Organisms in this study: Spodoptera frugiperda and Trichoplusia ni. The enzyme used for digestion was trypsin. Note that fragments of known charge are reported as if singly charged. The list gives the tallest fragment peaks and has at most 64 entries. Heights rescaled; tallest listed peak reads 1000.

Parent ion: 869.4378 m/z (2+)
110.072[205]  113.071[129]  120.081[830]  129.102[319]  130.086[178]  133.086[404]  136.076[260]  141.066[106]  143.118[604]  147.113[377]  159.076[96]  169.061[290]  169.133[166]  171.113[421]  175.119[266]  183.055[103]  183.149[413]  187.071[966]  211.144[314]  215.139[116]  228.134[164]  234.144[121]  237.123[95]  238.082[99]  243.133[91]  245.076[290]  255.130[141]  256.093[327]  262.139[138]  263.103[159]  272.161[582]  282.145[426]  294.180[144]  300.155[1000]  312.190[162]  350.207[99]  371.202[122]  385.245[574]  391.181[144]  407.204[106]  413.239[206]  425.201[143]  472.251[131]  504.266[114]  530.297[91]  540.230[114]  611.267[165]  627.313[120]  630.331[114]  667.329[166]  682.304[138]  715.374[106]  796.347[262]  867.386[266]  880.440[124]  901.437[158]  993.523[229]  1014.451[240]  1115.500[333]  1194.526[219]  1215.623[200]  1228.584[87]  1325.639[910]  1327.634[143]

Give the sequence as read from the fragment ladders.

The 2+ precursor at m/z 869.4378 corresponds to a neutral mass of 1736.861 Da.

Reading the y ions from the C-terminus, with water plus a proton (19.018) as the start:
y1 147.113: +128.095 = K
y2 262.139: +115.026 = D
y3 425.201: +163.062 = Y
y4 540.230: +115.029 = D
y5 611.267: +71.037 = A
y6 682.304: +71.037 = A
y7 796.347: +114.043 = N
y8 867.386: +71.039 = A
y9 1014.451: +147.065 = F
y10 1115.500: +101.049 = T
y11 1228.584: +113.084 = L/I
y12 1325.639: +97.055 = P
What is left from the last y ion to MH+: 412.23 = residues not identified by this step

b ladder, read from the N-terminal end, beginning with a proton (1.007):
b ion 187.071: +186.064 = a gap (could be W, or A + D, or E + G, in either order)
b ion 300.155: +113.084 = L/I
b ion 413.239: +113.084 = L/I

Reading, N- to C-terminus: (186.064 Da)LLPLTFANAADYDK (unresolved stretches are given as masses). L = Leu or Ile.

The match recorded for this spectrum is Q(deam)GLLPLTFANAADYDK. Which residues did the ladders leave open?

186.064 Da is Q(deam)G, whose residues add up to 186.064.
The whole peptide comes to 1736.862 Da, against 1736.861 measured.

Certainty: 0.99
Explained peaks:
147.113 → y1
262.139 → y2
425.201 → y3
540.230 → y4
611.267 → y5
682.304 → y6
796.347 → y7
867.386 → y8
1014.451 → y9
1115.500 → y10
1228.584 → y11
1325.639 → y12
187.071 → b2
300.155 → b3
413.239 → b4
129.102 → y1-H2O
130.086 → y1-NH3
169.061 → b2-H2O
282.145 → b3-H2O
159.076 → a2
272.161 → a3
385.245 → a4
143.118 → internal-GL-CO
171.113 → internal-GL
183.149 → internal-LP-CO
211.144 → internal-LP
215.139 → internal-LT
294.180 → internal-PLT-H2O
312.190 → internal-PLT
530.297 → internal-PLTFA
120.081 → imm(F)
136.076 → imm(Y)